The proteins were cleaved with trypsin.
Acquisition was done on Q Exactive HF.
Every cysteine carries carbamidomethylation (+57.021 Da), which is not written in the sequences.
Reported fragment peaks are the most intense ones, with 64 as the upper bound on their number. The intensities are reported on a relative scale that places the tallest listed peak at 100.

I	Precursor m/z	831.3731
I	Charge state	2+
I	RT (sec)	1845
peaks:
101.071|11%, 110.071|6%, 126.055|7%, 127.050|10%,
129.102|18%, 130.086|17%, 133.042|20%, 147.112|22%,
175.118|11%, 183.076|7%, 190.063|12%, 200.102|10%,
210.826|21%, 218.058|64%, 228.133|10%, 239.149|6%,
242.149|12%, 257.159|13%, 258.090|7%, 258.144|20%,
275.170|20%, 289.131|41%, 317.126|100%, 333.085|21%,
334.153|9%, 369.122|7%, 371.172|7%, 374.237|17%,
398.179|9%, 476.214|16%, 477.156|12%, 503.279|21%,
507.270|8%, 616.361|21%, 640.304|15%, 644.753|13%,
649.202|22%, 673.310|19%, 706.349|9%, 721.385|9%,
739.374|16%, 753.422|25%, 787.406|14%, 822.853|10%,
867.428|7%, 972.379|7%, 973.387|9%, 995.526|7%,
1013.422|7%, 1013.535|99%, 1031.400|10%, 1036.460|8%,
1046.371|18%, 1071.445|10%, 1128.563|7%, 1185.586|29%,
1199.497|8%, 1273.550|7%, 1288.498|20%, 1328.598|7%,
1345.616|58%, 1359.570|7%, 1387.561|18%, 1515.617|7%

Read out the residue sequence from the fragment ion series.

Since the precursor at m/z 831.3731 has charge 2+, its neutral mass is 1660.732 Da.

Reading the y ions from the C-terminus, with water plus a proton (19.018) as the start:
y1 147.112: +128.094 = K
y2 275.170: +128.058 = Q
y3 374.237: +99.067 = V
y4 503.279: +129.042 = E
y5 616.361: +113.082 = L/I
y6 753.422: +137.061 = H
y8 1013.535: +260.113 = maybe L/I + M(+15.99), or P + Y; order not shown
y9 1128.563: +115.028 = D
y10 1185.586: +57.023 = G
y11 1345.616: +160.030 = C(+57.02)
End of the y ladder to MH+: 316.12 = maybe C(+57.02) + R; order not shown

b ladder, read from the N-terminal end, beginning with a proton (1.007):
b2 218.058: +217.051 = maybe C(+57.02) + G; order not shown
b3 317.126: +99.068 = V
b4 477.156: +160.030 = C(+57.02)
b6 649.202: +172.046 = maybe D + G; order not shown
b? 1046.371: +397.169 = a gap, left open
b? 1288.498: +242.127 = maybe E + L/I, or K + N; order not shown
b? 1387.561: +99.063 = V
b? 1515.617: +128.056 = Q
What remains between the final b ion and the whole peptide (MH+, less water)? 128.11 = K

These singly charged ions give only part of the sequence: [217.051 Da]VCGD[260.113 Da]HLEVQK. L is written for L/I.

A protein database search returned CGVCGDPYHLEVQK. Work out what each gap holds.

C[Carbamidomethyl]G weighs 217.052, for the gap of 217.051.
PY weighs 260.116, for the gap of 260.113.
Total: 1660.734 Da calculated, 1660.732 Da from the precursor.

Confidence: 99%
What each peak is:
| m/z | ion |
|---|---|
| 101.071 | Imm-Q |
| 110.071 | Imm-H |
| 129.102 | y_1-H2O |
| 130.086 | y_1-NH3 |
| 133.042 | a_1 |
| 147.112 | y_1 |
| 190.063 | a_2 |
| 218.058 | b_2 |
| 228.133 | int. VQ |
| 257.159 | y_2-H2O |
| 258.144 | y_2-NH3 |
| 275.170 | y_2 |
| 289.131 | a_3 |
| 317.126 | b_3 |
| 333.085 | int. CGD |
| 374.237 | y_3 |
| 398.179 | int. PYH |
| 477.156 | b_4 |
| 503.279 | y_4 |
| 507.270 | y_8(2+) |
| 616.361 | y_5 |
| 640.304 | int. PYHLE |
| 644.753 | b_11(2+) |
| 649.202 | b_6 |
| 673.310 | y_11(2+) |
| 739.374 | int. PYHLEV |
| 753.422 | y_6 |
| 822.853 | parent-NH3(2+) |
| 995.526 | y_8-H2O |
| 1013.535 | y_8 |
| 1046.371 | b_9 |
| 1128.563 | y_9 |
| 1185.586 | y_10 |
| 1288.498 | b_11 |
| 1328.598 | y_11-NH3 |
| 1345.616 | y_11 |
| 1359.570 | a_12 |
| 1387.561 | b_12 |
| 1515.617 | b_13 |